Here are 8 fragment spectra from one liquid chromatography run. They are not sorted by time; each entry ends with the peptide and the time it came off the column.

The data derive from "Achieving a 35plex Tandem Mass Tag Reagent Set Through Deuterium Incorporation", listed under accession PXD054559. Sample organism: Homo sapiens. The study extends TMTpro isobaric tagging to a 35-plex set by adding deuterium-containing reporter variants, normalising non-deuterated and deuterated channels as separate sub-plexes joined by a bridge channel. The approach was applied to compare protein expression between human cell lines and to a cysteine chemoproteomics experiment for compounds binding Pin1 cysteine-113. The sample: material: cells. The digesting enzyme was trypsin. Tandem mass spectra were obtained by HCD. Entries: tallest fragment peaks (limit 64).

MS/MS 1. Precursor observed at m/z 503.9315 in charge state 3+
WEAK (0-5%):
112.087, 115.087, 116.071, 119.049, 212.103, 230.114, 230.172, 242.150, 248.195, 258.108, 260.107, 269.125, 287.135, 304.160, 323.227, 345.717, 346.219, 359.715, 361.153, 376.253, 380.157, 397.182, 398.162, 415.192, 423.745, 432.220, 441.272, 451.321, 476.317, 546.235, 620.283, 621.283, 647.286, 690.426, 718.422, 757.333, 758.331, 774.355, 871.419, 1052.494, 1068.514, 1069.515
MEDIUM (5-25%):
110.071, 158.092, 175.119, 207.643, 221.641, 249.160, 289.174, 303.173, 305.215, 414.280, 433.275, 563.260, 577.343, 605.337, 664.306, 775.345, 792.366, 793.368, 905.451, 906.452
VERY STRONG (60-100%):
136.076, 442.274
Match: [TMTpro]-HYIQTMQER - very high
Ion assignments:
ion	m/z
y1	175.119
y2	304.160
y3	432.220
y4	563.260
y5	664.306
y6	792.366
y7	905.451
y8	1068.514
b1	442.274
b1(2+)	221.641
b2	605.337
b2(2+)	303.173
b3	718.422
b3(2+)	359.715
b4(2+)	423.745
y1-NH3	158.092
y2-NH3	287.135
y3-NH3	415.192
y4-NH3	546.235
y5-NH3	647.286
y6-H2O	774.355
y6-NH3	775.345
a1	414.280
a2	577.343
a3	690.426
int QT-H2O	212.103
int QT	230.114
int IQ	242.150
int QE	258.108
int MQ	260.107
int QTM	361.153
H immonium	110.071
R-NH3 immonium	112.087
Y immonium	136.076
intact tag	305.215
y6 13C	793.368
RT (min): 15.9

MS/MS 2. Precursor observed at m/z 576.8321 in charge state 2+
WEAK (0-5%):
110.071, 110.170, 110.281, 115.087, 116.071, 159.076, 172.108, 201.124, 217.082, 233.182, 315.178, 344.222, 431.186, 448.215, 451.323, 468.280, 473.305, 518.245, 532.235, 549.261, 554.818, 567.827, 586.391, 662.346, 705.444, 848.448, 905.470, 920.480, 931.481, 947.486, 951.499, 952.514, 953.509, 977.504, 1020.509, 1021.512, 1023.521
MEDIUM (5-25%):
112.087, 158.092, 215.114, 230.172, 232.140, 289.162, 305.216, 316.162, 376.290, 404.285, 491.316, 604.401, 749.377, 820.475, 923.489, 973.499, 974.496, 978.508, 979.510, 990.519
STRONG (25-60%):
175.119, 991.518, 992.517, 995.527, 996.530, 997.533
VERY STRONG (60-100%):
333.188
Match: [TMTpro]-VSLTDTGR - very high
Ion assignments:
ion	m/z
y1	175.119
y2	232.140
y3	333.188
y4	448.215
y5	549.261
y6	662.346
y7	749.377
b1	404.285
b2	491.316
b3	604.401
b4	705.444
b5	820.475
y1-NH3	158.092
y2-NH3	215.114
y3-H2O	315.178
y3-NH3	316.162
y4-NH3	431.186
y5-NH3	532.235
b2-H2O	473.305
b3-H2O	586.391
a1	376.290
precursor-H2O(2+)	567.827
int TG	159.076
int SL	201.124
int TD	217.082
R-NH3 immonium	112.087
intact tag	305.216
RT (min): 20.3

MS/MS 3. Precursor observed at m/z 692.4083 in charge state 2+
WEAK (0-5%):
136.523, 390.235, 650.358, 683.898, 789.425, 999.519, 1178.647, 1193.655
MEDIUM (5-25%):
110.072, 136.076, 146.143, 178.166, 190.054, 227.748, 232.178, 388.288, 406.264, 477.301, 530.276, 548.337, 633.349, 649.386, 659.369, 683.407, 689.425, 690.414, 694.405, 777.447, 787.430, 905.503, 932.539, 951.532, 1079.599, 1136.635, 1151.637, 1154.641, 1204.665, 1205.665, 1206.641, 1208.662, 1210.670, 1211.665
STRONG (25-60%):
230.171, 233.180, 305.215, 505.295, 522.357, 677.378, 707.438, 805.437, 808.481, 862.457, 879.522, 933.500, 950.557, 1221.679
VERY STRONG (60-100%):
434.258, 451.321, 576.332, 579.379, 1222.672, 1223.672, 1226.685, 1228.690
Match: [TMTpro]-EAATQGAK[TMTpro] - very high
Ion assignments:
ion	m/z
y1	451.321
y2	522.357
y3	579.379
y4	707.438
y5	808.481
y6	879.522
y7	950.557
b1	434.258
b2	505.295
b3	576.332
b4	677.378
b5	805.437
b6	862.457
b7	933.500
y4-H2O	689.425
y4-NH3	690.414
b4-H2O	659.369
b5-H2O	787.430
a1	406.264
a2	477.301
a3	548.337
a4	649.386
a5	777.447
a7	905.503
precursor-H2O(2+)	683.407
precursor-NH3(2+)	683.898
intact tag	305.215
RT (min): 12.8

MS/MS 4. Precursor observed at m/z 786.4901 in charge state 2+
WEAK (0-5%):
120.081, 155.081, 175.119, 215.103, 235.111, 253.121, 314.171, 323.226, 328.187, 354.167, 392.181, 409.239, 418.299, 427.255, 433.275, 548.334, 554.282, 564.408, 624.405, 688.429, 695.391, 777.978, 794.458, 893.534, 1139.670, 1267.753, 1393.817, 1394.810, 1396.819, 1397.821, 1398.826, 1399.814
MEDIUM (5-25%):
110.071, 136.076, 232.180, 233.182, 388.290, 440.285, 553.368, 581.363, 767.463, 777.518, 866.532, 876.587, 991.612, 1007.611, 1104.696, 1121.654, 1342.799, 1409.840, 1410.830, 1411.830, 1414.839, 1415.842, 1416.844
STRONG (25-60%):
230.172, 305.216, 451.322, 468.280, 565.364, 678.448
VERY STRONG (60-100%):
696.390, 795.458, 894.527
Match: [TMTpro]-YIDVVINK[TMTpro] - very high
Ion assignments:
ion	m/z
y1	451.322
y2	565.364
y3	678.448
y4	777.518
y5	876.587
y6	991.612
y7	1104.696
b1	468.280
b2	581.363
b3	696.390
b4	795.458
b5	894.527
b6	1007.611
b7	1121.654
y2-NH3	548.334
a1	440.285
a2	553.368
a4	767.463
a5	866.532
precursor-NH3(2+)	777.978
int DV	215.103
int DVV	314.171
int IDV	328.187
int IDVV	427.255
Y immonium	136.076
intact tag	305.216
RT (min): 65.6

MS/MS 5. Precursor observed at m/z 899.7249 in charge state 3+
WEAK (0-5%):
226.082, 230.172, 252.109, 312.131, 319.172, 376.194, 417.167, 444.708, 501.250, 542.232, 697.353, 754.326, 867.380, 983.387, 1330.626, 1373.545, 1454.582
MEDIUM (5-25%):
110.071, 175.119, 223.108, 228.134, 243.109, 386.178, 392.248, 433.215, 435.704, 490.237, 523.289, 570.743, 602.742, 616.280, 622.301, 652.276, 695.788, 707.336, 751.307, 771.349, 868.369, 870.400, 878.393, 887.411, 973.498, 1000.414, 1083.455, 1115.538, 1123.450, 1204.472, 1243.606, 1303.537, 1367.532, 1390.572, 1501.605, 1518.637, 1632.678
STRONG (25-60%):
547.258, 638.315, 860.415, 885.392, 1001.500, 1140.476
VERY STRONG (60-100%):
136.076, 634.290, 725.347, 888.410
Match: [TMTpro]-SMDSYLNQSYGM[Oxidation]DNHSGGGGGSR - very high
Ion assignments:
ion	m/z
y1	175.119
y3	319.172
y4	376.194
y5	433.215
y6	490.237
y7	547.258
y8	634.290
y9	771.349
y9(2+)	386.178
y10	885.392
y11	1000.414
y13	1204.472
y13(2+)	602.742
y14	1367.532
y15	1454.582
b1	392.248
b2	523.289
b3	638.315
b4	725.347
b5	888.410
b6	1001.500
b7	1115.538
b9	1330.626
y8-H2O	616.280
y9-NH3	754.326
y10-H2O	867.380
y10-NH3	868.369
y11-NH3	983.387
y12-CH4SO	1083.455
y13-CH4SO	1140.476
y13-CH4SO(2+)	570.743
y14-CH4SO	1303.537
y15-CH4SO	1390.572
y16-CH4SO	1518.637
y17-CH4SO	1632.678
b4-H2O	707.336
b5-H2O	870.400
a4	697.353
a5	860.415
a6	973.498
precursor-CH4SO(3+)	878.393
int LN	228.134
int NQ	243.109
int NH	252.109
H immonium	110.071
Y immonium	136.076
RT (min): 28.7

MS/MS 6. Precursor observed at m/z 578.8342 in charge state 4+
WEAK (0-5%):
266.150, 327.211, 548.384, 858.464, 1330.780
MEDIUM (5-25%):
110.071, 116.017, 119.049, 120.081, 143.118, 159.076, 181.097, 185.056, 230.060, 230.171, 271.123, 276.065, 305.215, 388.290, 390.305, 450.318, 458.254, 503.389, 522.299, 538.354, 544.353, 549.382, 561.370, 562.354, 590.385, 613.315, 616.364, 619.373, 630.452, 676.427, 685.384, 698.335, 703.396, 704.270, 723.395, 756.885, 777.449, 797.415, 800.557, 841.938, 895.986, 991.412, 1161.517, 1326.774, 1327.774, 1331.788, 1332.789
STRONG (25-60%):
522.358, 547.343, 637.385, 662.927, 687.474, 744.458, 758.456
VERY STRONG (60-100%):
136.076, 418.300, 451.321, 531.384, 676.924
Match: [TMTpro]-LIVGLMRPPAYC[Carbamidomethyl]DAK[TMTpro] - very high
Ion assignments:
ion	m/z
y1	451.321
y2	522.358
y3	637.385
y4	797.415
y8(2+)	613.315
y10(2+)	756.885
y12(2+)	841.938
b1	418.300
b2	531.384
b3	630.452
b4	687.474
b5	800.557
b7(2+)	544.353
b10(2+)	676.924
b11(2+)	758.456
b13(2+)	895.986
y3-H2O	619.373
a1	390.305
a2	503.389
int PPA	266.150
int C[Carbamidomethyl]D	276.065
int GLMR	458.254
int PPAYC[Carbamidomethyl]D	704.270
Y immonium	136.076
intact tag	305.215
RT (min): 77.2

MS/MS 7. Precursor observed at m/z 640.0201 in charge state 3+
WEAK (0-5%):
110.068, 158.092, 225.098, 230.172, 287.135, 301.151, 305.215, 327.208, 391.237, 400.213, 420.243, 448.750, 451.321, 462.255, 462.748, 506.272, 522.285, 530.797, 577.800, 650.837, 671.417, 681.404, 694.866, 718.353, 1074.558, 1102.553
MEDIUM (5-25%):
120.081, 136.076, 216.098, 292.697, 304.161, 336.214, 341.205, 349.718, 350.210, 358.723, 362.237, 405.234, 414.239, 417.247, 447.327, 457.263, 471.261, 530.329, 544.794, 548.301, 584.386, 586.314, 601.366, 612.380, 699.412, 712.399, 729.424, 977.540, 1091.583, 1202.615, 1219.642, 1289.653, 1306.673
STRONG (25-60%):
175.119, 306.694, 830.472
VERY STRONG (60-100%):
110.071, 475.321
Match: [TMTpro]-GLHSQNFTQALLER - very high
Ion assignments:
ion	m/z
y1	175.119
y2	304.161
y3	417.247
y4	530.329
y5	601.366
y6	729.424
y7	830.472
y8	977.540
y9	1091.583
y10	1219.642
y11	1306.673
b1	362.237
b2	475.321
b3	612.380
b3(2+)	306.694
b4	699.412
b4(2+)	350.210
b5(2+)	414.239
b6(2+)	471.261
b7(2+)	544.794
b10(2+)	694.866
y1-NH3	158.092
y2-NH3	287.135
y6-NH3	712.399
y9-NH3	1074.558
y10-NH3	1202.615
y11-NH3	1289.653
b4-H2O	681.404
b4-H2O(2+)	341.205
b5-H2O(2+)	405.234
b6-H2O(2+)	462.255
b6-NH3(2+)	462.748
b8-H2O(2+)	586.314
b9-NH3(2+)	650.837
a2	447.327
a3	584.386
a4	671.417
int SQ	216.098
int HS	225.098
int TQA	301.151
H immonium	110.071
F immonium	120.081
intact tag	305.215
RT (min): 49.0

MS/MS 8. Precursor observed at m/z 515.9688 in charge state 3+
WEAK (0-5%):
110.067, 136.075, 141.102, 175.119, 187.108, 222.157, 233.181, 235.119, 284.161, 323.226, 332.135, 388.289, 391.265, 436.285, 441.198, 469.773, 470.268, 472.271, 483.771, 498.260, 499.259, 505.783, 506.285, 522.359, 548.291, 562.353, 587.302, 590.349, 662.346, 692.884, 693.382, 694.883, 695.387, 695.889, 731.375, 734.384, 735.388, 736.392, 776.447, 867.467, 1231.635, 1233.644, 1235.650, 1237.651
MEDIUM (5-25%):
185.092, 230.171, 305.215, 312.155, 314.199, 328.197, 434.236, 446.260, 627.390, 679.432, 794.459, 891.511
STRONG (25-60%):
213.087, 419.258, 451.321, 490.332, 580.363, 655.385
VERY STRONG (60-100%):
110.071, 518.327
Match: [TMTpro]-NVHPDVEK[TMTpro] - very high
Ion assignments:
ion	m/z
y1	451.321
y2	580.363
y3	679.432
y4	794.459
y5	891.511
y5(2+)	446.260
b1	419.258
b2	518.327
b3	655.385
b3(2+)	328.197
b5	867.467
b5(2+)	434.236
b6(2+)	483.771
b7(2+)	548.291
y2-H2O	562.353
y4-H2O	776.447
y6-H2O(2+)	505.783
a1	391.265
a2	490.332
a3	627.390
int PD-CO	185.092
int PD	213.087
int HP	235.119
int PDV	312.155
int PDVE	441.198
H immonium	110.071
intact tag	305.215
RT (min): 16.7